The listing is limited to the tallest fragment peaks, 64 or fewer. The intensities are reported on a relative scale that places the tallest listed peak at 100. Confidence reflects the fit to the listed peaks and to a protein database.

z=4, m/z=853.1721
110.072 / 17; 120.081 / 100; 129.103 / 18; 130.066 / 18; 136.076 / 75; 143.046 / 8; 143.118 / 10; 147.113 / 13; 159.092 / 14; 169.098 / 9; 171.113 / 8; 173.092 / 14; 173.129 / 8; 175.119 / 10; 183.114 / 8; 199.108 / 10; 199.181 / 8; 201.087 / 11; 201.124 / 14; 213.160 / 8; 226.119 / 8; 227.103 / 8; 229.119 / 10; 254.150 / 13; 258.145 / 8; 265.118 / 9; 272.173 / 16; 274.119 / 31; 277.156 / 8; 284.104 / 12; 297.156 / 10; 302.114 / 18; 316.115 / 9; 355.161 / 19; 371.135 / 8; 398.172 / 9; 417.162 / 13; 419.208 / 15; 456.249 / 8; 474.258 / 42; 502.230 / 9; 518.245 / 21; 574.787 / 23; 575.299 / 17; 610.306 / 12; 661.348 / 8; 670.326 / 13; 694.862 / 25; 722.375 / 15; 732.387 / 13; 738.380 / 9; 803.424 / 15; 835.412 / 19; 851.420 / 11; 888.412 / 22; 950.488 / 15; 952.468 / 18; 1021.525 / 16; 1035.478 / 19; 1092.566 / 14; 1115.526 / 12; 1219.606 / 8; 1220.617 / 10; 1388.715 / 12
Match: PEQFSVAEFLAVTAEDLSSPAGAAAFAAK(+114.04)M(+15.99)PR
Est. probability: 0.99
Theoretical neutral mass: 3408.6660 Da
Error: -2.0 ppm
Share of listed intensity explained: 43%
Backbone bonds with an ion: 18 of 31
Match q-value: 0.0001
Source protein: Arf-GAP with SH3 domain, ANK repeat and PH domain-containing protein 3 (ASAP3, Q8TDY4)
Location: 2-33
Protein's organism: Homo sapiens
Precursor neutral mass: 3408.659 Da
Order taken from the database: P1-E2, S5-E8, L10-A11, V12-S18, P20-A21, G22-A23
Peak identities: 120.08: F immonium | 175.12: y1 | 199.11: a2 | 226.12: internal-PAG | 227.10: b2 | 258.15: internal-SVA | 272.17: y2 | 297.16: internal-PAGA | 316.12: internal-AED | 355.16: b3 | 417.16: internal-TAED | 419.21: y3 | 502.23: b4 | 661.35: y4 | 670.33: b6-H2O | 694.86: y13^2+ | 732.39: y5 | 738.38: y14^2+ | 803.42: y6 | 888.41: b8 | 950.49: y7 | 1021.53: y8 | 1035.48: b9 | 1092.57: y9 | 1219.61: b11 | 1220.62: y11 | 1388.72: y13

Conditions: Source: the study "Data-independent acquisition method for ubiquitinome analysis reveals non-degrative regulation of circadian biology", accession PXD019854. This sample is of Homo sapiens origin. The sample: strain: U2OS; material: cells; treatment: MG132 (proteasome inhibitor); dose: 10 µM; time: 4 h; medium: DMEM with 10% fetal bovine serum; extract: diGly (K-ε-GG) antibody enrichment; fraction: pool P1. Protein cleavage by trypsin. These are HCD spectra acquired on Q Exactive.